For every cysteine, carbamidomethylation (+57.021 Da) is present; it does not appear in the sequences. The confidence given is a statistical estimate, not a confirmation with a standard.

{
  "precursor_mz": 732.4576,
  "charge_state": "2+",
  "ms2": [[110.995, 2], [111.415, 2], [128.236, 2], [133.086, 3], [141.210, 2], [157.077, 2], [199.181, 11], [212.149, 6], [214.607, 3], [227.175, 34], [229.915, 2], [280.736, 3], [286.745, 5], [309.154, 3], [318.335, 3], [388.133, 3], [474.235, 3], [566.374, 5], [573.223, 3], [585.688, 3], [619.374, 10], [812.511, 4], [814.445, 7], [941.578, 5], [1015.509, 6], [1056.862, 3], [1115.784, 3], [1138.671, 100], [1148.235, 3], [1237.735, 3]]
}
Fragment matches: 199.181 -> a_2 | 212.149 -> y_2 | 227.175 -> b_2 | 474.235 -> PTQF internal | 566.374 -> y_6 | 619.374 -> y_12^2 | 812.511 -> y_8 | 1138.671 -> y_11 | 1237.735 -> y_12
Suggested sequence: LLVPTQFVGAIIGK[+8.0142]
How sure: highly likely
PTMs: a heavy SILAC label on K14
Chemical formula: C64[13C]6H118N14[15N]2O17
Mass error: +0.2 ppm
Intensity explained: 72%
Residues the ladder does not order: P4-Q6, F7-V8, G9-I12, G13-K14

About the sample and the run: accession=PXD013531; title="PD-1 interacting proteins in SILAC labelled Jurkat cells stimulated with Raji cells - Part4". The sample was sourced from Homo sapiens. Experimental condition: strain: Jurkat T cells with heavy-labelled Raji B cells; material: PD-1-OST affinity-purified complexes from cell lysate; extract: Strep-Tactin affinity purification. Protease for the digest: trypsin. Which instrument? Orbitrap Fusion Lumos. The software merged each recognised isotope cluster into one peak at charge 1.